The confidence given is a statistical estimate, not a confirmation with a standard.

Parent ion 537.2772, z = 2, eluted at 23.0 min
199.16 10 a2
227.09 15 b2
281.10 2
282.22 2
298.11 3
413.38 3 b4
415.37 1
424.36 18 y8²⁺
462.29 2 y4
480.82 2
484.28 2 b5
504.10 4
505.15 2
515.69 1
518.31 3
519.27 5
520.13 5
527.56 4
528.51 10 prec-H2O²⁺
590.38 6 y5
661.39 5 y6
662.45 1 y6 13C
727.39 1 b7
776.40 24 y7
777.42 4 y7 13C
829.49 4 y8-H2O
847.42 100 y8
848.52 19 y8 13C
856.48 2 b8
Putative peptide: LIAN[Deamidated]AQDEAK
Confidence: confident, 99%
Modifications: deamidation on N4; Elemental formula: C45H76N12O18; Calculated mass: 1072.5401 Da; Share of listed intensity explained: 87%; Cleavages seen: 7 of 9; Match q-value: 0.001; Observed mass: 1072.540 Da

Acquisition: Sample: Bacteroides thetaiotaomicron. Recorded for this sample: strain: 3731. The protein sample was treated with trypsin for digestion. Acquisition: CID on LTQ Orbitrap Classic. Fragment m/z values are accurate only to about 0.5.